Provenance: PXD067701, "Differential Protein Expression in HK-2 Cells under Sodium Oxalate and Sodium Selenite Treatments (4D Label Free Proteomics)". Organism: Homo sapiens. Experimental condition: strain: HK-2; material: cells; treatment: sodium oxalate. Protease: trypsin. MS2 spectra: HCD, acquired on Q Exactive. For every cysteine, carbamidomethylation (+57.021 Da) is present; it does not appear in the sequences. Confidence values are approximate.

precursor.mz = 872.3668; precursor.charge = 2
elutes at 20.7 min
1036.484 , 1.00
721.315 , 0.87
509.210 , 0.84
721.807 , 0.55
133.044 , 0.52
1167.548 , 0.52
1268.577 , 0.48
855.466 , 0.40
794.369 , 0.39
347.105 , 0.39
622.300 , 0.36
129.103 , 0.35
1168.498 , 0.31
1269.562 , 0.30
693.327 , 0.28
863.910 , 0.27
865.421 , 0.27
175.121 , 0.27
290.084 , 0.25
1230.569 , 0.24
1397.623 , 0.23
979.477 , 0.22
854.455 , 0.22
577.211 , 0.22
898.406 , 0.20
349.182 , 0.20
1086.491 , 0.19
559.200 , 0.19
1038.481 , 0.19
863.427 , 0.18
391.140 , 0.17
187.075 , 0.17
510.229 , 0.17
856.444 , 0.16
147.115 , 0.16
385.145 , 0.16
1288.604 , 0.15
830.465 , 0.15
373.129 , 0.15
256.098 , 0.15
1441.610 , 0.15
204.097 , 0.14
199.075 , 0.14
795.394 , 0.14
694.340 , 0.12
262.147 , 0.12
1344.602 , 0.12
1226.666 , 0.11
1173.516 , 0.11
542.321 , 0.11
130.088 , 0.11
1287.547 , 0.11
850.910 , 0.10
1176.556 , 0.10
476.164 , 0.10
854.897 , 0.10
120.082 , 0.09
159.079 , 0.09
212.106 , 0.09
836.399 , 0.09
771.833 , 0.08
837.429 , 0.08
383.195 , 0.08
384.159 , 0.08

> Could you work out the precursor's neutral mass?
1742.719 Da = 2 × (m/z − 1.00728).

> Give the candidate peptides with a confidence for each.
#1 DACETMGNATAICSDK [99%]

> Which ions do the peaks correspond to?
129.103 = y1-H2O, 130.088 = y1-NH3, 133.044 = C(cam) immonium, 147.115 = y1, 159.079 = a2, 187.075 = b2, 262.147 = y2, 347.105 = b3, 349.182 = y3, 509.210 = y4, 510.229 = y10-NH3^2, 559.200 = b5-H2O, 622.300 = y5, 693.327 = y6, 794.369 = y7, 865.421 = y8, 979.477 = y9, 1036.484 = y10, 1167.548 = y11, 1268.577 = y12, 1397.623 = y13

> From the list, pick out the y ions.
y1, y2, y3, y4, y5, y6, y7, y8, y9, y10, y11, y12 and y13.

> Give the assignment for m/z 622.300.
The identity of the m/z 622.300 peak is y5: the last 5 residues (ICSDK), charge 1+.

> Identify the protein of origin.
Plasma membrane calcium-transporting ATPase 3 (ATP2B3, Q16720), residues 459 to 474; the same sequence is also encoded elsewhere (other genes: 3).